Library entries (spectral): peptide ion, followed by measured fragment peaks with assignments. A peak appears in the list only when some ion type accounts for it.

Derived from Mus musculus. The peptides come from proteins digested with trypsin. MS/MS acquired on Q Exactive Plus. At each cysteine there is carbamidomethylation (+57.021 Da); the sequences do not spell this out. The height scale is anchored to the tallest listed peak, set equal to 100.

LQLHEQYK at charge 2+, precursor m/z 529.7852
[
84.045 -> 7 (Imm-E-H2O)
84.081 -> 38 (Imm-K-NH3)
86.097 -> 100 (Imm-L/I)
101.071 -> 5 (Imm-Q)
102.055 -> 7 (Imm-E)
110.072 -> 16 (Imm-H)
129.102 -> 40 (y1-H2O)
130.086 -> 16 (y1-NH3)
136.076 -> 9 (Imm-Y)
147.113 -> 22 (y1)
225.123 -> 10 (b2-NH3)
242.150 -> 20 (b2)
251.149 -> 4 (int LH)
310.174 -> 6 (y2)
380.191 -> 3 (int LHE)
438.234 -> 4 (y3)
464.730 -> 5 (y7-NH3++)
508.247 -> 4 (int QLHE)
549.265 -> 4 (y4-H2O)
567.275 -> 8 (y4)
817.415 -> 15 (y6)
928.440 -> 4 (y7-NH3)
945.474 -> 4 (y7)
]
Posterior probability: 99%

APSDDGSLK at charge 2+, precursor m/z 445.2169
[
70.066 -> 100 (Imm-P)
84.081 -> 14 (Imm-K-NH3)
86.097 -> 21 (Imm-L/I)
129.103 -> 16 (y1-H2O)
130.087 -> 9 (y1-NH3)
141.102 -> 43 (a2)
147.113 -> 19 (y1)
157.097 -> 7 (int PS-CO)
169.097 -> 20 (b2)
173.129 -> 8 (int SL-CO)
185.092 -> 7 (int PS)
201.124 -> 4 (int SL)
260.198 -> 6 (y2)
300.119 -> 4 (int PSD)
375.114 -> 2 (int SDDG)
404.251 -> 13 (y4)
409.699 -> 46 (y8++)
415.145 -> 2 (int PSDD)
472.165 -> 1 (int PSDDG)
519.278 -> 10 (y5)
634.303 -> 15 (y6)
703.329 -> 4 (y7-H2O)
721.337 -> 61 (y7)
800.385 -> 2 (y8-H2O)
818.384 -> 6 (y8)
]
Posterior probability: 99%

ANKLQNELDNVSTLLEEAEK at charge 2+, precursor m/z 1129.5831
[
186.087 -> 11 (b2)
201.087 -> 15 (int EA)
258.145 -> 39 (y2-H2O)
276.155 -> 18 (y2)
297.157 -> 24 (b3-NH3)
314.183 -> 21 (b3)
347.193 -> 58 (y3)
409.256 -> 57 (b4-H2O)
427.268 -> 100 (b4)
476.234 -> 71 (y4)
555.329 -> 20 (b5)
605.276 -> 67 (y5)
718.361 -> 82 (y6)
798.419 -> 15 (b7)
831.455 -> 19 (y7)
911.492 -> 14 (b8)
932.495 -> 22 (y8)
1019.530 -> 79 (y9)
1232.641 -> 20 (y11)
1347.670 -> 44 (y12)
1460.756 -> 67 (y13)
1589.794 -> 16 (y14)
1703.857 -> 81 (y15)
1831.900 -> 15 (y16)
1944.999 -> 19 (y17)
]
Posterior probability: 99%

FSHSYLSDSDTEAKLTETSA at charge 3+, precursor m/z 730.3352
[
159.076 -> 19 (y2-H2O)
177.087 -> 100 (y2)
354.154 -> 15 (b3-H2O)
372.165 -> 22 (b3)
459.197 -> 21 (b4)
604.253 -> 27 (b5-H2O)
622.256 -> 33 (b5)
707.351 -> 9 (a6)
735.347 -> 48 (b6)
749.409 -> 12 (y7)
804.361 -> 8 (b7-H2O)
820.438 -> 20 (y8)
822.379 -> 16 (b7)
937.394 -> 26 (b8)
949.469 -> 19 (y9)
1024.436 -> 15 (b9)
1139.476 -> 23 (b10)
1369.557 -> 8 (b12)
1440.597 -> 28 (b13)
]
Posterior probability: 99%